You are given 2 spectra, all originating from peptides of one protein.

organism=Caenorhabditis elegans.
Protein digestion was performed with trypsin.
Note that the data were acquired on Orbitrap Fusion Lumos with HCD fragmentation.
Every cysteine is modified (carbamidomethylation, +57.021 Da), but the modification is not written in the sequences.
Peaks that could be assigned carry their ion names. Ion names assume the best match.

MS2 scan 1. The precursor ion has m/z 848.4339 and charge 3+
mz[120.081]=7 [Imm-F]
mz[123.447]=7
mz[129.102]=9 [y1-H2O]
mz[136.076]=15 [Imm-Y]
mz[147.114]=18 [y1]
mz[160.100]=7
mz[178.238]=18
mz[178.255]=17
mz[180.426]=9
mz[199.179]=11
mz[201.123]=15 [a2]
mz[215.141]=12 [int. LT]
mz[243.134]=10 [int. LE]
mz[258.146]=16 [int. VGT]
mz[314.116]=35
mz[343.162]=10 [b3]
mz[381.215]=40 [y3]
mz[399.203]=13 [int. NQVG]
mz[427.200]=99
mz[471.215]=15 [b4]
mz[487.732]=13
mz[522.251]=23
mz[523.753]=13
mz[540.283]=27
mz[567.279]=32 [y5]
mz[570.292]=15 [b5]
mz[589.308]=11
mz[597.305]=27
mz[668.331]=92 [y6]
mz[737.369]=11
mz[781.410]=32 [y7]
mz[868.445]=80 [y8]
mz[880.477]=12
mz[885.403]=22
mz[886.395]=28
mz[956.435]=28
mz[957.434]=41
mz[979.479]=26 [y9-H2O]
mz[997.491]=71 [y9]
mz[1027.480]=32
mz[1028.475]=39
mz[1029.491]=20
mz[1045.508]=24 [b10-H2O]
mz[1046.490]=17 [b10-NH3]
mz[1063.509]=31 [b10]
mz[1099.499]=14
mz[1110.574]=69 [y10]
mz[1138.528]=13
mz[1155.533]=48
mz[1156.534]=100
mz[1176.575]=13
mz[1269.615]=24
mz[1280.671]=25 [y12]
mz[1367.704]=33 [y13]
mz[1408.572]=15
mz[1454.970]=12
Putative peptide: LDNQVGTYTAISGLLESLTGESFK [0.99]

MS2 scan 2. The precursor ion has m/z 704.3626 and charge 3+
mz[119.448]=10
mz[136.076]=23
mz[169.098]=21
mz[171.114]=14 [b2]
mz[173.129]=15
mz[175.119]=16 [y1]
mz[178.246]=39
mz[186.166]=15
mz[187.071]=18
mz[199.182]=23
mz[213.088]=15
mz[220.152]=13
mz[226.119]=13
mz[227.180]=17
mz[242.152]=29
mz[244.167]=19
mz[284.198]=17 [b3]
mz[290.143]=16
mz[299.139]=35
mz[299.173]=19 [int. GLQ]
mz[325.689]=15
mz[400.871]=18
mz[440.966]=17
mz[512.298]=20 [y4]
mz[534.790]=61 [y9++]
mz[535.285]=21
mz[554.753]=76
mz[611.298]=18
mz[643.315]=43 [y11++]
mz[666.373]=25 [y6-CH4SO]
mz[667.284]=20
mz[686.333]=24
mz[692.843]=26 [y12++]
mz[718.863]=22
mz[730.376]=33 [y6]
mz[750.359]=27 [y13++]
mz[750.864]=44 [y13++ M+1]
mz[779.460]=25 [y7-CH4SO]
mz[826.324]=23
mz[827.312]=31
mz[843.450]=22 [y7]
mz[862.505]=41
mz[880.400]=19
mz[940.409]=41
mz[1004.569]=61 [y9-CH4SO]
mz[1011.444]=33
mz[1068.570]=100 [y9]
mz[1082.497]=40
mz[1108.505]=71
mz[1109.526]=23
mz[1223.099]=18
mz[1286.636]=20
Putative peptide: LGLQTVDVGCPQLAM[Oxidation]HSIR [0.99]

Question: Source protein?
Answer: Aspartyl aminopeptidase (dnpp-1, Q19087).

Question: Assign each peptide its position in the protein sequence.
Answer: LDNQVGTYTAISGLLESLTGESFK (262-285), LGLQTVDVGCPQLAMHSIR (422-440).

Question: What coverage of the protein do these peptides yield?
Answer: Residue count: 43 covered of 470 total (9%).